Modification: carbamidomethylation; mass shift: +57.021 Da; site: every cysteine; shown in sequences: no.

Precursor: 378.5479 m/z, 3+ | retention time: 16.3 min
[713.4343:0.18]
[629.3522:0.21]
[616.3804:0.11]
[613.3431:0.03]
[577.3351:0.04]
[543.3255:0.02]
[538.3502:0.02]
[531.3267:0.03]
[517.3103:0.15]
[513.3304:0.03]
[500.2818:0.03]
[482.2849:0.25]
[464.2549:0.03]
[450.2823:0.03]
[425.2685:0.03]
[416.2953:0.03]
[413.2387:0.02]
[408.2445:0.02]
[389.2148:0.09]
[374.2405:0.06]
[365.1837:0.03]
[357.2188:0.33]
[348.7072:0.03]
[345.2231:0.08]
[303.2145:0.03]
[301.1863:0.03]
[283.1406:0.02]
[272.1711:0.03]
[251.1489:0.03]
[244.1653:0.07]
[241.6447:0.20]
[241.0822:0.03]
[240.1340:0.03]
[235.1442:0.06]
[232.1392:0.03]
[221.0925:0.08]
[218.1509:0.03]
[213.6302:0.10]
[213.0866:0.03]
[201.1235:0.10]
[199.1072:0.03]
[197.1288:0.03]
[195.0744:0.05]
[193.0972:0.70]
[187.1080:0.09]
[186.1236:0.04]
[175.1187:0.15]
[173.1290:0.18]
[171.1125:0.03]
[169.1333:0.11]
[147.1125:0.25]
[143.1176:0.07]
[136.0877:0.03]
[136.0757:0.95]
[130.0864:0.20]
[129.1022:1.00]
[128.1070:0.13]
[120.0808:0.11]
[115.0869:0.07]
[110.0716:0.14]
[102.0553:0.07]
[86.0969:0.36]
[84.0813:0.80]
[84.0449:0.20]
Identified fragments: {"y1 +K": 147.1125, "y3 +NQ": 389.2148, "y4 +K": 517.3103, "y5 +V": 616.3804, "y6 +P": 713.4343, "y6²⁺": 357.2188, "b2 +GY": 221.0925, "y1-H2O": 129.1022, "y1-NH3": 130.0864, "y4-NH3": 500.2818, "y6-NH3²⁺": 348.7072, "a2": 193.0972, "imm. Q-NH3": 84.0449, "imm. K-NH3": 84.0813, "imm. Y": 136.0757}
Proposed peptides: {"GYVTPVKNQK": 0.99}
PTMs: none | Chemical formula: C51H84N14O15 | Calculated mass: 1132.6241 Da | Error: -1.9 ppm | Share of listed intensity explained: 60% | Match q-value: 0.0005

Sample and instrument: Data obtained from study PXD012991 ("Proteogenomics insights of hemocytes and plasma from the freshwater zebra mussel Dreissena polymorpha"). Taxon: Dreissena polymorpha. Enzyme used for proteolysis: trypsin. The mass spectrometer used for acquisition was Q Exactive.